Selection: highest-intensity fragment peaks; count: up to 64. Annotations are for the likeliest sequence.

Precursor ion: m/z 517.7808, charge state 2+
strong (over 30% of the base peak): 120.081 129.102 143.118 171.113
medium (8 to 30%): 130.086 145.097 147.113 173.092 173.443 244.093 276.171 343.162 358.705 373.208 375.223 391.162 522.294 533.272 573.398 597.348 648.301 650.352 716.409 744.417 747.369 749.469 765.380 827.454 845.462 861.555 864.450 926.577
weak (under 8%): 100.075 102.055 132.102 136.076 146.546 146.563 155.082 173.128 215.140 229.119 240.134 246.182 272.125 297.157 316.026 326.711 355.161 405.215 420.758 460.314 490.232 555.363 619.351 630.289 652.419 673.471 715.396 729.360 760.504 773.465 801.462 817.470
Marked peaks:
ion	m/z
y3	375.22
y4	522.29
y6	650.35
y7	765.38
y8	864.45
b2	171.11
y1-H2O	100.08
y2-H2O	229.12
y7-H2O	747.37
a2	143.12
internal-DGA	244.09
internal-VDG	272.13
internal-VDGA	343.16
internal-DGAF	391.16
internal-FKE	405.22
E immonium	102.06
F immonium	120.08
Proposed sequence: AVVDGAFKEV - almost certain
Mods: none | Calculated mass: 1033.5444 Da | Explained intensity: 47% | Bonds covered: 5 of 9 | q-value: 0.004 | Taxon: Homo sapiens

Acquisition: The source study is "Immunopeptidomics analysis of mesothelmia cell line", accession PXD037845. Origin (species): Homo sapiens. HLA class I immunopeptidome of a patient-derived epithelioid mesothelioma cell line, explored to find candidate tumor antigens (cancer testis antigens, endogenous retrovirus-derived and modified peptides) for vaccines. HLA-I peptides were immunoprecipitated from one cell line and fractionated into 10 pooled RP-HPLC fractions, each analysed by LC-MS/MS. Enzyme: none (no digestion step). The instrument in this experiment was Orbitrap Fusion.